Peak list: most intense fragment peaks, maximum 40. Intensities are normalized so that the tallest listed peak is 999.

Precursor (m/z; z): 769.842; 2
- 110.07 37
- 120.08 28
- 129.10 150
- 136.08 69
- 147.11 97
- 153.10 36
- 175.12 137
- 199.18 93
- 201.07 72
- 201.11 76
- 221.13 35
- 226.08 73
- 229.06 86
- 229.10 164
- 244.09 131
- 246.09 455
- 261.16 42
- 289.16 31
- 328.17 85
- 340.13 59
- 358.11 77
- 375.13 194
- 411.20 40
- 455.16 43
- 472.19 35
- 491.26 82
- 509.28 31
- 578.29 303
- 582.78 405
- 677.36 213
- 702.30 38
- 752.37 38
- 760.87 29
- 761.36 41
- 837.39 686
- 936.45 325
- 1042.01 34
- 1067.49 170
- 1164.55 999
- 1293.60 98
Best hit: MNEPMVC[Carbamidomethyl]VSTTNR
Probability: 0.99
Modifications: carbamidomethylation on C7
Formula: C60H103N19O22S3
Matched intensity: 84%
Cleavages seen: 10 of 12
Precursor neutral mass: 1537.669 Da
Order not fixed by the main ion series: M1-N2
Explained peaks:
  1164.55 y10+
  837.39 y7+
  246.09 b2+
  582.78 y10++
  936.45 y8+
  578.29 y5+
  677.36 y6+
  375.13 b3+
  1067.49 y9+
  229.10 internal PM
  175.12 y1+
  244.09 internal NE
  1293.60 y11+
  229.06 b2-NH3+
  328.17 internal PMV
  491.26 y4+
  358.11 b3-NH3+
  201.11 internal PM-CO
  226.08 internal NE-H2O
  455.16 b4-NH3+
  702.30 b6+
  472.19 b4+
  289.16 y2+

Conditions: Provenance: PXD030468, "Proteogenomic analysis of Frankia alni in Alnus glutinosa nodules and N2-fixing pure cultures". Recorded for this sample: organism: Frankia alni; strain: ACN14a. Proteins were proteolysed with trypsin. Analysis was carried out on Q Exactive HF.